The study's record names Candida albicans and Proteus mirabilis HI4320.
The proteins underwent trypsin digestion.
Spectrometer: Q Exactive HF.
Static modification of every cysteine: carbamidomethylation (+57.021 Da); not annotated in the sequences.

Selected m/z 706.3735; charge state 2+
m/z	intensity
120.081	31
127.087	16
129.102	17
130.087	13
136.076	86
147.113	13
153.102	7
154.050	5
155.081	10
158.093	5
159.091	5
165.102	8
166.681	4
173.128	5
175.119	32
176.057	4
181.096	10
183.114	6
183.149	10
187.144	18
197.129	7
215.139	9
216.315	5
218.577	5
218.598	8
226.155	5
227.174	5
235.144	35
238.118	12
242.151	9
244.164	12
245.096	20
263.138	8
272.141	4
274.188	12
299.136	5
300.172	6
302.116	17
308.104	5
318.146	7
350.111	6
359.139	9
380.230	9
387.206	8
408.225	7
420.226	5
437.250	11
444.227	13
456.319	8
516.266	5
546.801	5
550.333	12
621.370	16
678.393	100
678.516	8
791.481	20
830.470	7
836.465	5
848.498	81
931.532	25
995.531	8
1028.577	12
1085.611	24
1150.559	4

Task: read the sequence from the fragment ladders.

In neutral form, the 2+ precursor at m/z 706.3735 has a mass of 1410.732 Da.

Stepping through the y ions from the C-terminus, beginning from water plus a proton (19.018):
y1 175.119: +156.101 = R
y2 274.188: +99.069 = V
y3 437.250: +163.062 = Y
y4 550.333: +113.083 = L/I
y5 621.370: +71.037 = A
y6 678.393: +57.023 = G
y7 791.481: +113.088 = L/I
y8 848.498: +57.017 = G
y9 995.531: +147.033 = M(+15.99)
How far from the last y ion to MH+? 416.21 = an open gap

Reading, N- to C-terminus: [416.21 Da]M[Oxidation]GLGALYVR (unresolved stretches are given as masses). Any L could be I.

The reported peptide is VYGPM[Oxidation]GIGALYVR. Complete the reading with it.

VYGP accounts for the 416.21 gap (calc. 416.206).
Whole peptide: calculated 1410.733 Da, measured 1410.732.

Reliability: 0.99
Annotated peaks:
127.087,int. GP-CO
136.076,imm(Y)
155.081,int. GP
158.093,y1-NH3+
175.119,y1+
235.144,a2+
242.151,int. IGA
245.096,int. PM[Oxidation]
263.138,b2+
274.188,y2+
302.116,int. GPM[Oxidation]
318.146,int. YGP
359.139,int. GPM[Oxidation]G
420.226,y3-NH3+
437.250,y3+
546.801,y10++
550.333,y4+
621.370,y5+
678.393,y6+
791.481,y7+
848.498,y8+
931.532,y9-CH4SO+
995.531,y9+
1085.611,y11-CH4SO+